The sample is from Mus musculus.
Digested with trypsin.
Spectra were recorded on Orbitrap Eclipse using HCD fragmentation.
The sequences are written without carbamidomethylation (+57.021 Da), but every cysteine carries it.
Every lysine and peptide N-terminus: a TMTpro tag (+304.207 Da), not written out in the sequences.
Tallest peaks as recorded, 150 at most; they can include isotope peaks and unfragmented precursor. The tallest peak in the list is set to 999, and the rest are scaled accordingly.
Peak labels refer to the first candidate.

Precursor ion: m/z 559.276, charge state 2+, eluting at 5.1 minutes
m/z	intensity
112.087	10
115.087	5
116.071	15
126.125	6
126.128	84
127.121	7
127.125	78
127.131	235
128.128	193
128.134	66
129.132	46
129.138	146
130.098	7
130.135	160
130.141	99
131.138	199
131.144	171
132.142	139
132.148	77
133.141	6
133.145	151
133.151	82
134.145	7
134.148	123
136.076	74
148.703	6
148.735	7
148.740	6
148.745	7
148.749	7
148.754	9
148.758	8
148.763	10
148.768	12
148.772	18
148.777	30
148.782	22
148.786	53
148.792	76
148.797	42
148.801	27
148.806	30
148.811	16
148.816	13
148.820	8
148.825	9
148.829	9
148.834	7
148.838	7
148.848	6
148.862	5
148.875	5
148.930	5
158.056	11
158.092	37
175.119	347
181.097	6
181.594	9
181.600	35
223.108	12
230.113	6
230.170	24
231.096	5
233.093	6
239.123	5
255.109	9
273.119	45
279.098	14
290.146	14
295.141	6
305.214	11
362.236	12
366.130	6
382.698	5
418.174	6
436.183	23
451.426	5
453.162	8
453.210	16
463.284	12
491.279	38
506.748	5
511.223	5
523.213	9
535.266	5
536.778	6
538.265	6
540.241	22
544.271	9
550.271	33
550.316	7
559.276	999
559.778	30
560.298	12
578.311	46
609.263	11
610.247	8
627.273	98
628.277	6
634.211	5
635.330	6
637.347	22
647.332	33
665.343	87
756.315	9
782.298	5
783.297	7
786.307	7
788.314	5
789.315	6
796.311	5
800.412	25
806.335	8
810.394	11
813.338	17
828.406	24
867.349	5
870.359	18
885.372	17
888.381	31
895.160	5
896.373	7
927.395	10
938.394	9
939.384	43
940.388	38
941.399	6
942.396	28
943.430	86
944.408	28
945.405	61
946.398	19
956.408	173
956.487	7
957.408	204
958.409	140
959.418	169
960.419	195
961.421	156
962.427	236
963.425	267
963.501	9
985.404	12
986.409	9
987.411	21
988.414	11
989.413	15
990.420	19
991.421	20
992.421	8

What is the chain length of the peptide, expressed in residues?
Length: 7 residues.

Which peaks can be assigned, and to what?
175.12 -> y1 +R; 290.15 -> y2 +D; 453.21 -> y3 +Y; 540.24 -> y4 +S; 627.27 -> y5 +S; 756.32 -> y6 +E; 362.24 -> b1 +G; 491.28 -> b2 +E; 578.31 -> b3 +S; 665.34 -> b4 +S; 828.41 -> b5 +Y; 943.43 -> b6 +D; 158.09 -> y1-17; 273.12 -> y2-17; 436.18 -> y3-17; 523.21 -> y4-17; 609.26 -> y5-18; 610.25 -> y5-17; 647.33 -> b4-18; 810.39 -> b5-18; 463.28 -> a2; 550.32 -> a3; 637.35 -> a4; 800.41 -> a5; 550.27 -> prec-18^2; 559.28 -> prec^2; 366.13 -> int SYD; 453.16 -> int SSYD; 112.09 -> imm(R-17); 136.08 -> imm(Y); 305.21 -> intact tag; 126.13 -> tag reporter; 126.13 -> tag reporter; 127.12 -> tag reporter; 127.13 -> tag reporter; 127.13 -> tag reporter; 128.13 -> tag reporter; 128.13 -> tag reporter; 129.13 -> tag reporter; 129.14 -> tag reporter; 130.14 -> tag reporter; 130.14 -> tag reporter; 131.14 -> tag reporter; 131.14 -> tag reporter; 132.14 -> tag reporter; 132.15 -> tag reporter; 133.14 -> tag reporter; 133.15 -> tag reporter; 133.15 -> tag reporter; 134.15 -> tag reporter; 134.15 -> tag reporter; 559.78 -> prec^2 M+1; 628.28 -> y5 M+1

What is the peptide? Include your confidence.
GESSYDR
Confidence: 99%
Other candidates: n/a